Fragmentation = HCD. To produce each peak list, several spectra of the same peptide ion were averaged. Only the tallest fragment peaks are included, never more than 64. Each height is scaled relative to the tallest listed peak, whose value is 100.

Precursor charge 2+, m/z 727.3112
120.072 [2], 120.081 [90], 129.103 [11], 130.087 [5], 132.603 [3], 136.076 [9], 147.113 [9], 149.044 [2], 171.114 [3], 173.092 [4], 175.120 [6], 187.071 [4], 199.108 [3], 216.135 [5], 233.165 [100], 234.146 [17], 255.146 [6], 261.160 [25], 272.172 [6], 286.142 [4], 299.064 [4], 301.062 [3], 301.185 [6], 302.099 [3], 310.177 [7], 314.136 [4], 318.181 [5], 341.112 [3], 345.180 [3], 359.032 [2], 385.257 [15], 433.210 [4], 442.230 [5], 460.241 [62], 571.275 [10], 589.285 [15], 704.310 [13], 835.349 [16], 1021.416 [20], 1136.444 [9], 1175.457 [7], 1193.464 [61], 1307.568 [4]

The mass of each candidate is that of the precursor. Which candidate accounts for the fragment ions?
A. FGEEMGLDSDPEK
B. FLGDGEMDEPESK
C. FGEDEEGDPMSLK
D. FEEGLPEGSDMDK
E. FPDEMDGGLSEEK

It's B: FLGDGEMDEPESK.

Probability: 0.99
Peak annotations: 120.081 [imm. F] | 129.103 [y1-H2O] | 130.087 [y1-NH3] | 147.113 [y1] | 171.114 [internal LG] | 187.071 [internal GE] | 216.135 [y2-H2O] | 233.165 [a2] | 234.146 [y2] | 261.160 [b2] | 286.142 [internal LGD] | 302.099 [internal DGE] | 314.136 [internal PES] | 318.181 [b3] | 345.180 [y3-H2O] | 433.210 [b4] | 442.230 [y4-H2O] | 460.241 [y4] | 571.275 [y5-H2O] | 589.285 [y5] | 704.310 [y6] | 835.349 [y7] | 1021.416 [y9] | 1136.444 [y10] | 1175.457 [y11-H2O] | 1193.464 [y11]